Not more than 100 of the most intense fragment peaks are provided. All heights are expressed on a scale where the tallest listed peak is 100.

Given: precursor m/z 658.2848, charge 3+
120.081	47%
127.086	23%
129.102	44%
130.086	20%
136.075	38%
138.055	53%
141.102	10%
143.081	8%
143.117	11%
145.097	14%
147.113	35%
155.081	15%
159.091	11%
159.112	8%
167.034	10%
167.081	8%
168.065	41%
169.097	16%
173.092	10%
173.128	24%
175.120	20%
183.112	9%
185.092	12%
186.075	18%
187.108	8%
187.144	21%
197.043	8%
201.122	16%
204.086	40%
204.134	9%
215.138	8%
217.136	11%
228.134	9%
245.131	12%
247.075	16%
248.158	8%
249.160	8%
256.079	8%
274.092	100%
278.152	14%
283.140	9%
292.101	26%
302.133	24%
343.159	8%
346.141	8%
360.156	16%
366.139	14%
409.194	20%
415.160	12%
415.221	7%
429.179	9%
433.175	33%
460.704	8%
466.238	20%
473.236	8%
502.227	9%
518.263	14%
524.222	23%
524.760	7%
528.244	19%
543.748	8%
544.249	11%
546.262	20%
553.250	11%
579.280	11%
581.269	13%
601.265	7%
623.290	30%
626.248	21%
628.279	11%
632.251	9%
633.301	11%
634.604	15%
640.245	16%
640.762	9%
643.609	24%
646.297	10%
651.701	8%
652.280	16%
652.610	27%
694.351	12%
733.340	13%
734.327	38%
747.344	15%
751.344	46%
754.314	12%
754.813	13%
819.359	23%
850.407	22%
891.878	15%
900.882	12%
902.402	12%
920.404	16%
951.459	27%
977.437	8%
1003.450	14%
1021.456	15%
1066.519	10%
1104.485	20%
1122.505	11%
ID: ATEQFLVYC[Carbamidomethyl]EIDSFGR + a calcium ion in place of two protons (+37.947 Da) (site open), 0.40
Fragment ions:
120.081	imm. F
136.075	imm. Y
145.097	a2
155.081	b2-H2O
173.092	b2
175.120	y1
302.133	b3
466.238	y4
581.269	y5
634.604	y15+++
652.280	precursor-H2O+++
652.610	precursor-NH3+++
694.351	y6
891.878	y14-H2O++
900.882	y14++

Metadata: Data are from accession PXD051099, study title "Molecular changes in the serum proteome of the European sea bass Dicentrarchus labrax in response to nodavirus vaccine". The sample analysed here came from Dicentrarchus labrax. Proteins were proteolysed with trypsin. For these measurements the instrument was Orbitrap Exploris 480.